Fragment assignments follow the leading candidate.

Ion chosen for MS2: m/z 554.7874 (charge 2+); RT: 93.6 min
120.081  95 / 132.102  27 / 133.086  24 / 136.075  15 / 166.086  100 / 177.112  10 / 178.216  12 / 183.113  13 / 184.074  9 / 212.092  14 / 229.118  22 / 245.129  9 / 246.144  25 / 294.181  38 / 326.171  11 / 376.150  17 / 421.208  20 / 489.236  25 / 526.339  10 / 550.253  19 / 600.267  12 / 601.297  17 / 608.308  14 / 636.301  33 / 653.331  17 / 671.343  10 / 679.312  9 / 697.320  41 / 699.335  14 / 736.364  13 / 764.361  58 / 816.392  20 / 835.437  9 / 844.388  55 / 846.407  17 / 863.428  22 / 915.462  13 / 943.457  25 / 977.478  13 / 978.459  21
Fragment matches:
132.10 → y1
246.14 → y2
376.15 → b3
489.24 → b4
636.30 → b5
764.36 → b6
863.43 → b7
977.48 → b8
229.12 → y2-NH3
846.41 → b7-NH3
608.31 → a5
736.36 → a6
835.44 → a7
326.17 → internal PDL
601.30 → internal PDLFQ
120.08 → immonium F
136.08 → immonium Y
Candidate: YPDLFQVNL (very strong, 99%)
Formula: C53H77N11O15
Calculated mass: 1107.5601 Da
Error: +0.2 ppm
Explained intensity: 46%
Bonds covered: 6 of 8
From protein: Cyclin-G-associated kinase (GAK, O14976)
Protein positions: 697-705
Species: Homo sapiens
Residues the ladder does not order: Y1-D3

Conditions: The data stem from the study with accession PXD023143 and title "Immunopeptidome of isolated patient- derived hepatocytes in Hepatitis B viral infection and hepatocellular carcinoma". In terms of species, the sample is from Homo sapiens. Sample conditions: extract: HLA-I bound peptides (immunoprecipitation). No enzymatic digestion preceded the measurement of these peptides. Run on Orbitrap Fusion Lumos, fragmented with HCD.